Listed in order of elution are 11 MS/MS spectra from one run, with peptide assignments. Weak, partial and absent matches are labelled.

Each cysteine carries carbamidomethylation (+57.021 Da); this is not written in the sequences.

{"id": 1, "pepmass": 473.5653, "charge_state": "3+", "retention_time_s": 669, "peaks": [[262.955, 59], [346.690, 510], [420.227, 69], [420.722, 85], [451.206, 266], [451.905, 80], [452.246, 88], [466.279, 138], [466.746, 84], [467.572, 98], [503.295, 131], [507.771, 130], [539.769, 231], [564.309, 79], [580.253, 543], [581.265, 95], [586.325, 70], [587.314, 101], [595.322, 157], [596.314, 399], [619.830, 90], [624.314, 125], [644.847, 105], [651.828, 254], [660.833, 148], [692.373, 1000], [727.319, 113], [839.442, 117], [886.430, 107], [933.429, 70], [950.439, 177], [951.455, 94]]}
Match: HANQEFPEKYR, 0.99
Chemical formula: C63H91N19O19
Cleavages seen: 5 of 10
Peak annotations: 692.373 is y5; 580.253 is b5; 346.690 is y5 2+; 451.206 is b4; 539.769 is y8-H2O 2+; 595.322 is y4; 466.279 is y3; 839.442 is y6; 727.319 is b6; 951.455 is y7-NH3; 420.227 is y6 2+

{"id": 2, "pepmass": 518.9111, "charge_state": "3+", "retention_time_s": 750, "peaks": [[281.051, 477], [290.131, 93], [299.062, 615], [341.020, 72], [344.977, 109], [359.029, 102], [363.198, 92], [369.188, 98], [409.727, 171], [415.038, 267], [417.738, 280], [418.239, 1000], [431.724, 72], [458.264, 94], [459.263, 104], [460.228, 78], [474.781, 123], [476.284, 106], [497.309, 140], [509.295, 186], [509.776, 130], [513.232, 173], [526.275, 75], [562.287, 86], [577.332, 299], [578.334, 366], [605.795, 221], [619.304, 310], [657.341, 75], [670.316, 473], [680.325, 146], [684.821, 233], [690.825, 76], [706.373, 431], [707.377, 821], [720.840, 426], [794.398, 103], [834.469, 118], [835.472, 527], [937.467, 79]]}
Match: WMADEKHCPGPVK, 0.90
Chemical formula: C68H103N19O19S2
Cleavages seen: 6 of 12
Peak annotations: 619.304 is y11 2+; 684.821 is y12 2+; 513.232 is prec-NH3 3+; 497.309 is y5; 794.398 is y7; 290.131 is a2; 657.341 is y6; 526.275 is y9 2+
Looks chimeric with: SLKETLTSR/2 at m/z 517.80, with 363.198 is y3; 458.264 is b4; 476.284 is y4; 577.332 is y5; 706.373 is y6; 834.469 is y7

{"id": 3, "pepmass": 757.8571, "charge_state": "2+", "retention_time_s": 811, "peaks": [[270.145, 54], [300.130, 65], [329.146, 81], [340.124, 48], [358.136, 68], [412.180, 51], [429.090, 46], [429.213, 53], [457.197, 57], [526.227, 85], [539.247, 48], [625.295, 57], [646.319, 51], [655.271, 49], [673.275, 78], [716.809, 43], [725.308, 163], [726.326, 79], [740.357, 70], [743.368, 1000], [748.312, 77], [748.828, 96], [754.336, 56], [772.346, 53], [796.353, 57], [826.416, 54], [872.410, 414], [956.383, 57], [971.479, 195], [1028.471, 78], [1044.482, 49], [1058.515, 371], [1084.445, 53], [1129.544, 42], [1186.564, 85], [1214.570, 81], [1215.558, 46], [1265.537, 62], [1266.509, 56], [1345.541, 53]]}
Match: VGGDGASVEPPATSDR, 0.90
Chemical formula: C61H99N19O26
Cleavages seen: 7 of 15
Peak annotations: 743.368 is y7; 872.410 is y8; 1058.515 is y10; 971.479 is y9; 1186.564 is y12; 526.227 is b7-H2O; 329.146 is b4; 457.197 is b6; 625.295 is b8-H2O; 754.336 is b9-H2O; 270.145 is PAT internal; 772.346 is b9; 646.319 is y6; 1129.544 is y11

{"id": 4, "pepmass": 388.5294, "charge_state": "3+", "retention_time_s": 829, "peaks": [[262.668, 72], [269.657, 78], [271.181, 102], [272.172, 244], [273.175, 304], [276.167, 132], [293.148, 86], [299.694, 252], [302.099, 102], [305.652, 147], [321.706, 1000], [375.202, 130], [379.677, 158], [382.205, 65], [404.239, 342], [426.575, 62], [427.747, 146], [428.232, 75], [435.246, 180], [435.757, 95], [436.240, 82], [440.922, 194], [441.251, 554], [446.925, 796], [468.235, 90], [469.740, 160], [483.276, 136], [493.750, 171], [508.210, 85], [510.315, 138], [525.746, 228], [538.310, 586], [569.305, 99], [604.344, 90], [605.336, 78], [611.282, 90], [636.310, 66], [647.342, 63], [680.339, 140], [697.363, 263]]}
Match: IDADLKDAM(ox)R, 0.90
Chemical formula: C47H82N14O18S
Cleavages seen: 5 of 9
Peak annotations: 525.746 is y9 2+; 493.750 is y9-CH4SO 2+; 375.202 is y6 2+; 468.235 is y8 2+; 508.210 is y4; 636.310 is y5

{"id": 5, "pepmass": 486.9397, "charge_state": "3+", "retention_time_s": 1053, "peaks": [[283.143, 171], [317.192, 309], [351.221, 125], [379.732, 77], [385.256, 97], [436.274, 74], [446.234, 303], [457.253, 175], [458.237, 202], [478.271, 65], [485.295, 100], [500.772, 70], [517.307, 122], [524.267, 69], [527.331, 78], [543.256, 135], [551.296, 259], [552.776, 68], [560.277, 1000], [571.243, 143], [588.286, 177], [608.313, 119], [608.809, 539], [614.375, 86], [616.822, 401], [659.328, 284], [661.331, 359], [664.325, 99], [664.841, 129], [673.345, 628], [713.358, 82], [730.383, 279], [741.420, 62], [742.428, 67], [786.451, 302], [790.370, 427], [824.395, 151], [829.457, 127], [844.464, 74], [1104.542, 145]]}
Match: ILKGPGYGLNEAAR, 0.99
Chemical formula: C65H107N19O19
Cleavages seen: 8 of 13
Peak annotations: 560.277 is y5; 616.822 is y12 2+; 317.192 is y3; 446.234 is y4; 786.451 is b8; 730.383 is y7; 1104.542 is y11; 543.256 is y5-NH3; 608.313 is y12-NH3 2+; 713.358 is y7-NH3; 524.267 is y10 2+; 552.776 is y11 2+

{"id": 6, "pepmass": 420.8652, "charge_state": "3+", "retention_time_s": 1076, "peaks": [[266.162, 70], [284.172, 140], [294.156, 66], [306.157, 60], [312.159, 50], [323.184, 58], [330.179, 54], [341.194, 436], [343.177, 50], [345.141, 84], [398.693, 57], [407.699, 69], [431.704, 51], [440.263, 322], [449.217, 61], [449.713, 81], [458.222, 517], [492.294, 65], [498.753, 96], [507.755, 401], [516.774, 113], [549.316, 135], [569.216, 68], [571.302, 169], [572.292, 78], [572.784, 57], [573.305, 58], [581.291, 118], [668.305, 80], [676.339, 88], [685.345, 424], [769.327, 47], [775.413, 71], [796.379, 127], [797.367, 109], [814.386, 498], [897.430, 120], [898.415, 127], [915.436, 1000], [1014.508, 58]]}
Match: HDAGMGAEAFVR, 0.60
Peak annotations: 569.216 is b6; 492.294 is y4

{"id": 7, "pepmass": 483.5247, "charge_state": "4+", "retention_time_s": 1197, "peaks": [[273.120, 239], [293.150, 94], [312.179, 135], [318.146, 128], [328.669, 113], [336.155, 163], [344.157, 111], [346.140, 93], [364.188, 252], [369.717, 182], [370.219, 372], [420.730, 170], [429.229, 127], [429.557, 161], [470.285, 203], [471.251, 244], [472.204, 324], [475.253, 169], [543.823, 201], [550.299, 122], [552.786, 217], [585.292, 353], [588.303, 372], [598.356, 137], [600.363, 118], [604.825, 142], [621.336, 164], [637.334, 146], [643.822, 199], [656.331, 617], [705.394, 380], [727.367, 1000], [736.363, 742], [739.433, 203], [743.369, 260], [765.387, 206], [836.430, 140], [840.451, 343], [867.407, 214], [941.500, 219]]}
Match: KVTGVSCLFGGVKPPEKK, 0.60
Peak annotations: 470.285 is y9 2+; 543.823 is y10 2+; 598.356 is y5; 600.363 is y11 2+
Looks chimeric with: SGQAYTIAALCHR/3 at m/z 483.24, with 273.120 is b3; 312.179 is y2; 344.157 is b4; 585.292 is y4; 656.331 is y5; 727.367 is y6; 840.451 is y7; 941.500 is y8

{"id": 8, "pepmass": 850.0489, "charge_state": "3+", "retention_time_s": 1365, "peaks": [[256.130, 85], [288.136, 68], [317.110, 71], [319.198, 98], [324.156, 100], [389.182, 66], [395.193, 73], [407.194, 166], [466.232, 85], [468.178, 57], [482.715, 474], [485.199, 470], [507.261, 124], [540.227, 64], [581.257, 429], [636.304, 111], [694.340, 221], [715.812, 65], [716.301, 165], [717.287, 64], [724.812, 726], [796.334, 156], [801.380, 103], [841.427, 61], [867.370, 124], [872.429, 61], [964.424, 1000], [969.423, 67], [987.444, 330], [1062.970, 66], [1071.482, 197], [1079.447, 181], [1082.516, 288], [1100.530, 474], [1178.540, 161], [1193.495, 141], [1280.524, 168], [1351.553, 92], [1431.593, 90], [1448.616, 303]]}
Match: FTGTPPEAADIPASNDPACEGMATK, 0.99
Chemical formula: C107H166N28O40S2
Cleavages seen: 14 of 24
Peak annotations: 964.424 is y9; 724.812 is y14 2+; 482.715 is y9 2+; 1100.530 is b11; 485.199 is PASND internal; 581.257 is PPEAAD internal; 987.444 is b10; 1448.616 is y14; 1082.516 is b11-H2O; 1071.482 is y21 2+; 1079.447 is y10; 1280.524 is y12; 407.194 is b4; 716.301 is y14-NH3 2+; 796.334 is y7; 1193.495 is y11; 507.261 is y5; 867.370 is y8; 636.304 is y6; 801.380 is b8; 324.156 is PPE internal; 319.198 is y3; 1351.553 is y13; 1431.593 is y14-NH3; 256.130 is GTP internal; 466.232 is PPEAA internal; 395.193 is PPEA internal; 317.110 is SND internal; 288.136 is b3-H2O; 389.182 is b4-H2O; 1062.970 is y21-NH3 2+; 715.812 is y14-H2O 2+; 540.227 is y10 2+

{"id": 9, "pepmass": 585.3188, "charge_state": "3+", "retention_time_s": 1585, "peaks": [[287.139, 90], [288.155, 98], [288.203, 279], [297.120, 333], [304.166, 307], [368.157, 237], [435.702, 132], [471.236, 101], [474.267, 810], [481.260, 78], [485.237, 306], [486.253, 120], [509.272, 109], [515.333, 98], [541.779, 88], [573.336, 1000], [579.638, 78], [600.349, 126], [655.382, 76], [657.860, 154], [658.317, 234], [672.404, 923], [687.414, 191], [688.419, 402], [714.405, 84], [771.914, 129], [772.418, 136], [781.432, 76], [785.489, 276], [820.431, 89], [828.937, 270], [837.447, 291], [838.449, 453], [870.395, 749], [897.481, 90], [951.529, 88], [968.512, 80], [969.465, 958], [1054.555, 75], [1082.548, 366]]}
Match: GSLREDPDVIVVGELR, 0.90
Chemical formula: C75H128N22O26
Cleavages seen: 7 of 15
Peak annotations: 573.336 is y5; 969.465 is b9; 672.404 is y6; 474.267 is y4; 870.395 is b8; 1082.548 is b10; 485.237 is b9 2+; 288.203 is y2; 785.489 is y7; 658.317 is b6; 435.702 is b8 2+; 541.779 is b10 2+; 655.382 is y6-NH3; 1054.555 is a10

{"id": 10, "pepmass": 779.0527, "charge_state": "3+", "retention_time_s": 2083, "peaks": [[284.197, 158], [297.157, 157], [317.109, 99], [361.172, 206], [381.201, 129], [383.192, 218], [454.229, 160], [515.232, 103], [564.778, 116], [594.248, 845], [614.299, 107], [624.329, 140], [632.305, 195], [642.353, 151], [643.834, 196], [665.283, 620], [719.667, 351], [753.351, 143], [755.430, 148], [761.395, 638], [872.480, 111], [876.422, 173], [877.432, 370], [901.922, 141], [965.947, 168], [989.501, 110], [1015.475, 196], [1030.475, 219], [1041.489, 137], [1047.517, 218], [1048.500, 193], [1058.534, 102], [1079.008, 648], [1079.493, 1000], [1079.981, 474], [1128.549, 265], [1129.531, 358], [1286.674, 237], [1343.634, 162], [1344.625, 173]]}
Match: LERVEADSDLFALDPFSPSAR, 0.90
Chemical formula: C103H159N27O35
Cleavages seen: 5 of 20
Peak annotations: 761.395 is y7; 1128.549 is b10; 1015.475 is b9; 876.422 is y8; 381.201 is y7 2+; 564.778 is b10 2+; 989.501 is y9

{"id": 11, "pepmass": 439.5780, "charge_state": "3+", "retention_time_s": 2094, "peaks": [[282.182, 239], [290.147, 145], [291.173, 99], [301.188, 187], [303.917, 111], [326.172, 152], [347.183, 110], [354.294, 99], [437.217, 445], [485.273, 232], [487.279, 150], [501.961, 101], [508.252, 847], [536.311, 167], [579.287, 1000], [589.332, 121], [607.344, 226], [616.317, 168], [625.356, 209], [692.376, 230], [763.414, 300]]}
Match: ELTPLALAAFDR, 0.99
Chemical formula: C60H97N15O18
Cleavages seen: 7 of 11
Peak annotations: 579.287 is y5; 508.252 is y4; 437.217 is y3; 763.414 is y7; 282.182 is PLA internal; 692.376 is y6; 607.344 is b6-H2O; 625.356 is b6; 536.311 is b5-H2O; 326.172 is b3-H2O; 487.279 is y9 2+; 290.147 is y2

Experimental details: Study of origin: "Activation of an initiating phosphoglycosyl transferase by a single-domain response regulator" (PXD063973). Origin (species): Myxococcus xanthus DK 1622. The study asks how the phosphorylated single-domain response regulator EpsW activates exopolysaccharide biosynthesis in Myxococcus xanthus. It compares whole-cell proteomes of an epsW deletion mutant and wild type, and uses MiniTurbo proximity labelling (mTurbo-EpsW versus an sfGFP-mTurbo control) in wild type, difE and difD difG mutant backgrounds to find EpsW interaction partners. Conditions of this sample: strain: DK1622 background; material: cells. Protease: trypsin. The instrument in this experiment was Orbitrap Exploris 480; ions were fragmented by HCD.